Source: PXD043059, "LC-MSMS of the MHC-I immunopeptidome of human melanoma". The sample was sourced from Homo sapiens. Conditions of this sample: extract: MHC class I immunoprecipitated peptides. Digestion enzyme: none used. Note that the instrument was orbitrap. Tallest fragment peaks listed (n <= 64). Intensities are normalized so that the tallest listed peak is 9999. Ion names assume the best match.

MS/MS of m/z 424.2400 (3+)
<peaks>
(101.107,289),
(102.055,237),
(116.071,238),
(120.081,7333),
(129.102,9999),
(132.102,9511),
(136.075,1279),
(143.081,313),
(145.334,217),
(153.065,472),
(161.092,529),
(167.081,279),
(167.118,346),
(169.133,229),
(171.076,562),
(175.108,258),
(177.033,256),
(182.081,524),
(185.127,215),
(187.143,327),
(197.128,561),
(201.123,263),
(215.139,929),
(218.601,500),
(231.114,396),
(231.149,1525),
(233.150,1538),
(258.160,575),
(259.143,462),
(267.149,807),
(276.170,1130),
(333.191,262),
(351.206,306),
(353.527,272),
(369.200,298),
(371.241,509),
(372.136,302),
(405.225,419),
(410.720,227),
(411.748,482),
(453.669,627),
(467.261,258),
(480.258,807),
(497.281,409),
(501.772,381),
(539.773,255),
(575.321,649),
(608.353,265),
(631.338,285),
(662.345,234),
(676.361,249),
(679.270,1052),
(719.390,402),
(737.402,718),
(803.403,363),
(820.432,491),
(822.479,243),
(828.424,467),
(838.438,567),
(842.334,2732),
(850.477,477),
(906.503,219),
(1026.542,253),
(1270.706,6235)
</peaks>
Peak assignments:
101.11: a1
102.06: imm. E
120.08: imm. F
132.10: y1
215.14: y2-H2O
233.15: y2
258.16: b2-H2O
259.14: b2-NH3
276.17: b2
333.19: FGK internal
369.20: b6²⁺
405.23: b3-H2O
480.26: b4
608.35: b5
719.39: b6-H2O
737.40: b6
822.48: a7
850.48: b7
1270.71: precursor
Peptide candidates:
  KFFGKELSTTL	0.99
Mods: none | Chemical formula: C60H95N13O17 | Calculated mass: 1269.6969 Da | Error: +1.0 ppm | Bond coverage: 7 of 10 | From protein: Heat shock 70 kDa protein 4 (HSPA4, P34932) | Location: 356-366 | Protein's organism: Homo sapiens | Observed mass: 1269.698 Da | Order not fixed by the main ion series: K1-F2, F3-G4, S8-T9